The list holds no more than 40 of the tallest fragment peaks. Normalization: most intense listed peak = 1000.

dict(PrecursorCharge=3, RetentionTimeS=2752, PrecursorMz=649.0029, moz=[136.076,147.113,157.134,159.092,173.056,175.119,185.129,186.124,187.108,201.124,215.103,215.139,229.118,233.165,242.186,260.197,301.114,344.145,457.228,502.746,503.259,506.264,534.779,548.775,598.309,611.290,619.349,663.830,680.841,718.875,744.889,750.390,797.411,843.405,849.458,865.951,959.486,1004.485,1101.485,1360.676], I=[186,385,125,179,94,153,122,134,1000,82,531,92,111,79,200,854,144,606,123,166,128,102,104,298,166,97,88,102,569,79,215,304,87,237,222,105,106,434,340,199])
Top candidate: DVELKPGGYHVMLMDLK
Estimated probability: 99%
Molecular formula: C87H141N21O25S2 | Precursor mass error: +1.0 ppm | Explained intensity: 74% | Backbone bonds with an ion: 11 of 16 | Taxon: Cupriavidus necator | Precursor neutral mass: 1943.987 Da | Residues whose order the peaks leave open: D1-V2, P6-Y9, M14-D15
Annotated peaks:
- imm. Y, 136.076
- y1, 147.113
- a2, 187.108
- internal-VE-CO, 201.124
- b2, 215.103
- internal-VE, 229.118
- y2-H2O, 242.186
- y2, 260.197
- b3, 344.145
- b4, 457.228
- y4, 506.264
- b10 2+, 548.775
- b11 2+, 598.309
- internal-PGGYHV, 611.290
- y5, 619.349
- b12 2+, 663.830
- y12 2+, 680.841
- y13 2+, 744.889
- y6, 750.390
- b15 2+, 843.405
- y7, 849.458
- y15 2+, 865.951
- b9, 959.486
- y12, 1360.676

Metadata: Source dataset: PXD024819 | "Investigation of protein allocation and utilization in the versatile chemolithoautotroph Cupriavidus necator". The biological material was derived from Cupriavidus necator H16. Experimental condition: strain: H16 (DSM 428); genome: GCA_000009285.2; material: whole cells; setting: chemostat steady state; medium: minimal medium, ammonium limitation (fructose carbon source); dilution rate: 0.20 per hour. Proteins were digested with trypsin. Spectra were acquired by HCD fragmentation; the instrument was Q Exactive HF.